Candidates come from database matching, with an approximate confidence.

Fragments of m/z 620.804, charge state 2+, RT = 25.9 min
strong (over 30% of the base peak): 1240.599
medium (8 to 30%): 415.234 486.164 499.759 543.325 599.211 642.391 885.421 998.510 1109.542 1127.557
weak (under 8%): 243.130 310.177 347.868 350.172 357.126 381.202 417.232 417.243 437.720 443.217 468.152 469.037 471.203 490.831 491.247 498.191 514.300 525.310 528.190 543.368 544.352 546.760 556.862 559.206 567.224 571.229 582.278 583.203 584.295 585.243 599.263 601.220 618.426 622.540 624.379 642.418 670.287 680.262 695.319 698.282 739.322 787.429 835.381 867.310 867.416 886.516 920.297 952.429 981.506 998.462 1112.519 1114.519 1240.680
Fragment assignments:
1240.599 precursor
642.391 y6
1109.542 y9-H2O
998.510 y8
885.421 y7
599.211 b4
499.759 y8++
415.234 y4
1127.557 y9
543.325 y5
486.164 int ELY(+79.97)
468.152 int ELY(+79.97)-H2O
471.203 int Y(+79.97)VK
491.247 y8-NH3++
443.217 y7++
680.262 b5-H2O
670.287 a5
698.282 b5
Best candidate: (+42.01)-AELY(+79.97)VKPGNK
Conf.: very strong, 99%
Molecular formula: C53H86N13O19P
Theoretical neutral mass: 1239.5901 Da
Explained intensity: 73%
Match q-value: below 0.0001
Protein match: Steroid receptor RNA activator 1 (SRA1, Q9HD15)
Protein positions: 2-11
Protein's organism: Homo sapiens

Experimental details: Species sampled: Homo sapiens. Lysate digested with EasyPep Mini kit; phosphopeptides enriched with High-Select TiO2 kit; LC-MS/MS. Conditions of this sample: strain: HEK293T; material: cell lysate; extract: TiO2 phosphopeptide enrichment. Peptides were generated by digestion with trypsin.